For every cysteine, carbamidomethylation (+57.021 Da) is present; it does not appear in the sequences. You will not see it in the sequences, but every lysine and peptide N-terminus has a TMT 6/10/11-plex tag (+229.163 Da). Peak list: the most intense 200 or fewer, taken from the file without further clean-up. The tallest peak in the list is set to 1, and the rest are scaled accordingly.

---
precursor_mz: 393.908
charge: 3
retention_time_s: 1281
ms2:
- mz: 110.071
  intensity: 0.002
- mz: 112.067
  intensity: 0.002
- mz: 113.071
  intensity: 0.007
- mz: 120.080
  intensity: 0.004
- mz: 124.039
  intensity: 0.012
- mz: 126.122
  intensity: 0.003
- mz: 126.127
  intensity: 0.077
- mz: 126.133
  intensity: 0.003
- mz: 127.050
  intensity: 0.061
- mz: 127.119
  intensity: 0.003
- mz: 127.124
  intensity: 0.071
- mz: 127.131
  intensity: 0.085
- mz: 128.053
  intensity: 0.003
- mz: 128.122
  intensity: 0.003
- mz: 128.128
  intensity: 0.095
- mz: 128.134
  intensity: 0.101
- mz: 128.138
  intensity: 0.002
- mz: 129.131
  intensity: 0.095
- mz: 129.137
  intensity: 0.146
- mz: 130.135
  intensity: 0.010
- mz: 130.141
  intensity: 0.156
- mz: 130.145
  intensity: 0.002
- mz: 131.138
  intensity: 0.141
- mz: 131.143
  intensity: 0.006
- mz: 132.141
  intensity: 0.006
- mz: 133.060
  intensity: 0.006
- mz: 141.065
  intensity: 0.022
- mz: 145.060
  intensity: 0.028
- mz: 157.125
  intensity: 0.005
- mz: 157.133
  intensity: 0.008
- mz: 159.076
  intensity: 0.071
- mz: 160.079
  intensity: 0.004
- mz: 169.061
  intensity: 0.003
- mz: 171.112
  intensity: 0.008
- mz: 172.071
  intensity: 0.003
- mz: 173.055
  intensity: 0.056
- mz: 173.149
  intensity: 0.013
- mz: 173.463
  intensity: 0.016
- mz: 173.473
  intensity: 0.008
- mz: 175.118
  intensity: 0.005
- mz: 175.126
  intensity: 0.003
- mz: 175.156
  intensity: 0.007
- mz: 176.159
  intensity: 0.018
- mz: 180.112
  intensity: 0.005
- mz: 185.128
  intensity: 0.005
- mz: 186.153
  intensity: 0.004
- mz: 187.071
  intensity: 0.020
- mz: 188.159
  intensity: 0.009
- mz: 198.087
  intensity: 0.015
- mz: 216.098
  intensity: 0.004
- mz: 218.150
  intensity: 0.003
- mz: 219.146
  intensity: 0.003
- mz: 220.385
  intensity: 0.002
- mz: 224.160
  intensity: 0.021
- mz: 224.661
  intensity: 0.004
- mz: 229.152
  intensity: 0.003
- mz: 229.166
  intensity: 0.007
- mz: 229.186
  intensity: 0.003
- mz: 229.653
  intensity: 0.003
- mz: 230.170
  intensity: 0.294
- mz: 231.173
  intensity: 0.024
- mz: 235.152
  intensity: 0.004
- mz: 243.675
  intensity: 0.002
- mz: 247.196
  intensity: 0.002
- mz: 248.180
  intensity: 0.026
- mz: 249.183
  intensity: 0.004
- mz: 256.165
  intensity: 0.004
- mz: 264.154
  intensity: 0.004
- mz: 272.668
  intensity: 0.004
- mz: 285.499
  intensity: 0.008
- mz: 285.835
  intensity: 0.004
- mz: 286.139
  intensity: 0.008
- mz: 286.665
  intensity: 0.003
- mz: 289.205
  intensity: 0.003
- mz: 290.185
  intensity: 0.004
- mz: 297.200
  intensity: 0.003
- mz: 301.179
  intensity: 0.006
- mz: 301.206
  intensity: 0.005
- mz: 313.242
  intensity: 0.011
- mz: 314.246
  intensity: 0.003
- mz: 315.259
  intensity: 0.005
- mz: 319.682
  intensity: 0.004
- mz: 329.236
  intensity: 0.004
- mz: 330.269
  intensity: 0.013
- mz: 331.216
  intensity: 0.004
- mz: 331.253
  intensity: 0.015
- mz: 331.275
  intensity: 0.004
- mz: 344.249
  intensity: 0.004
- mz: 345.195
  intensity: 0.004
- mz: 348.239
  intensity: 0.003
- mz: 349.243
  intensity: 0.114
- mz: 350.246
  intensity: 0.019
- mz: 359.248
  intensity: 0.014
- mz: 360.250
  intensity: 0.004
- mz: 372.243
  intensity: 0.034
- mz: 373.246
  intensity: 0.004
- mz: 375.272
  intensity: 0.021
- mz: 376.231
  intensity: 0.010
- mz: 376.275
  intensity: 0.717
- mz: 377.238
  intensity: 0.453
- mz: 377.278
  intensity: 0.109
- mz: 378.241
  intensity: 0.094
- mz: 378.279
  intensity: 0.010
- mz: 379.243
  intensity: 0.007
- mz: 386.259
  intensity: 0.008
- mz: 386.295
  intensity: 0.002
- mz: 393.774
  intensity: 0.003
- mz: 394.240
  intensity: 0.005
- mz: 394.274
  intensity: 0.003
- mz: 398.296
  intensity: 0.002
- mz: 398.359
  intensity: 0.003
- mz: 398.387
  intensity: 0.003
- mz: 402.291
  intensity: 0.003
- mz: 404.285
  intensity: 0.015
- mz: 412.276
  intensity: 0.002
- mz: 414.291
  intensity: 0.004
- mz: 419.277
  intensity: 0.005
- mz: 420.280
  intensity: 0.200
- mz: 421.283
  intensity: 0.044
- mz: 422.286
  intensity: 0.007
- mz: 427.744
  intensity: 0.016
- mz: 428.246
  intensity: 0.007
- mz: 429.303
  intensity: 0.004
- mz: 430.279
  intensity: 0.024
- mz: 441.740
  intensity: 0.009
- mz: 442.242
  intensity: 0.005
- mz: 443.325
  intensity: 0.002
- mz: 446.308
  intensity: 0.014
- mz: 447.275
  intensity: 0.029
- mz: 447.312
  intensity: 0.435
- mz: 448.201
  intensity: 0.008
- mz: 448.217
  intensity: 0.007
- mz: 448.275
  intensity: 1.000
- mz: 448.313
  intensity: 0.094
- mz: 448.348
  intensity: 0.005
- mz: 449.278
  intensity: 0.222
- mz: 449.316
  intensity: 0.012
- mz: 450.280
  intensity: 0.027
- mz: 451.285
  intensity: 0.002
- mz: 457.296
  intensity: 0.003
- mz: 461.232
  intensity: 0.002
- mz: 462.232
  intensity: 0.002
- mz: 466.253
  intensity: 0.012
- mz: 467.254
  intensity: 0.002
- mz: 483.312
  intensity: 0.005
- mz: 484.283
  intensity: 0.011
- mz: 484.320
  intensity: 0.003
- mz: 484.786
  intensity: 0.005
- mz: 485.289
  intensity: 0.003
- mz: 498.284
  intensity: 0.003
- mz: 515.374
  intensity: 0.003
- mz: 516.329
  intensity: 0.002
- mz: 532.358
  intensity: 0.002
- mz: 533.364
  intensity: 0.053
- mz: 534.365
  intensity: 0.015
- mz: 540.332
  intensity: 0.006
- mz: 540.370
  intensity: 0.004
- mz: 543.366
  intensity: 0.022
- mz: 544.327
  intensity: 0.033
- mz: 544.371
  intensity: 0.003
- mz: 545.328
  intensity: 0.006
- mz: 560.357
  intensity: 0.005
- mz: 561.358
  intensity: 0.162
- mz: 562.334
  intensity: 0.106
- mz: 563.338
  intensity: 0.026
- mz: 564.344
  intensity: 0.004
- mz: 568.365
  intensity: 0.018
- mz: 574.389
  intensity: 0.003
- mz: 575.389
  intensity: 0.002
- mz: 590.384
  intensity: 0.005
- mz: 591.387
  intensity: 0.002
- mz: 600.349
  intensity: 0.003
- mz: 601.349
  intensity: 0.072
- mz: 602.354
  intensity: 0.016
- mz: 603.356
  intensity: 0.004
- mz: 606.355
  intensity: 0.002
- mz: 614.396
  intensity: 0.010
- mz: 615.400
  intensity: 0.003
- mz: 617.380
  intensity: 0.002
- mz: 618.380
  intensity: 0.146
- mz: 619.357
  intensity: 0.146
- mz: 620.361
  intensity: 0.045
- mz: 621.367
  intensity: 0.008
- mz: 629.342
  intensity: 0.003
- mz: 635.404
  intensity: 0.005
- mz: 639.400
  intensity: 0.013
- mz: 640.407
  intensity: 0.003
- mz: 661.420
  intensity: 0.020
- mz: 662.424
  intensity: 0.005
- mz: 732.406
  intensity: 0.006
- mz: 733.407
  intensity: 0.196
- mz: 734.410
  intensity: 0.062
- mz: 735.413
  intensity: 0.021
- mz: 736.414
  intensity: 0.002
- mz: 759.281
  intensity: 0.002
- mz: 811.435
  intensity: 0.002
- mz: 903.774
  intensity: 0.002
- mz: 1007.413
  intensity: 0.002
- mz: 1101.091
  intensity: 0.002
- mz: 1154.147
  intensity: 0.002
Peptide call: FALGDAK
Certainty: 99%
Modified residues: only the fixed ones | Calculated monoisotopic mass: 1178.7065 Da | Share of listed intensity explained: 86% | Bond coverage: 6 of 6 | From protein: Small glutamine-rich tetratricopeptide repeat-containing protein 2-like protein (CTHT_0031300, G0S4K2) | Neutral mass: 1178.702 Da | Order not shown by the fragments: none
Identified fragments: imm F = 120.08; reporter = 126.12; reporter = 126.13; reporter = 126.13; reporter = 127.12; reporter = 127.12; reporter = 127.13; reporter = 128.12; reporter = 128.13; reporter = 128.13; reporter = 128.14; reporter = 129.13; reporter = 129.14; reporter = 130.14; reporter = 130.14; reporter = 130.15; reporter = 131.14; reporter = 131.14; reporter iso1 = 132.14; internal-GD-CO = 145.06; internal-AL-CO = 157.13; internal-DA-CO = 159.08; internal-DA-CO iso1 = 160.08; internal-LG = 171.11; internal-GD = 173.06; internal-AL = 185.13; internal-DA = 187.07; y2^2+ = 224.16; y2^2+ iso1 = 224.66; cleaved tag = 230.17; cleaved tag iso1 = 231.17; y3-H2O^2+ = 272.67; internal-LGD = 286.14; y4-H2O^2+ = 301.18; a1 = 349.24; a1 iso1 = 350.25; y1-NH3 = 359.25; y1-NH3 iso1 = 360.25; y1 = 376.28; b1 = 377.24; y1 iso1 = 377.28; b1 iso1 = 378.24; y1 iso2 = 378.28; b1 iso2 = 379.24; a2 = 420.28; a2 iso1 = 421.28; a2 iso2 = 422.29; y2-H2O = 429.30; y2 = 447.31; b2 = 448.28; b2 iso1 = 449.28; b2 iso2 = 450.28; b2 iso3 = 451.29; a3 = 533.36; a3 iso1 = 534.37; y3-H2O = 544.33; y3-H2O iso1 = 545.33; b3 = 561.36; y3 = 562.33; y3 iso1 = 563.34; y3 iso2 = 564.34; a4 = 590.38; a4 iso1 = 591.39; y4-H2O = 601.35; y4-H2O iso1 = 602.35; y4-H2O iso2 = 603.36; b4 = 618.38; y4 = 619.36; y4 iso1 = 620.36; y4 iso2 = 621.37; b5 = 733.41; b5 iso1 = 734.41; b5 iso2 = 735.41; b5 iso3 = 736.41

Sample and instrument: The sample was prepared from Thermochaetoides thermophila. Sample conditions: strain: CGMCC 3.17990; material: mycelium; medium: CCM medium; time: 3 days growth; temperature: 30, 50 and 55 °C mixed in one TMT set; fraction: 11. Enzyme: trypsin. Acquired on Q Exactive Plus with HCD.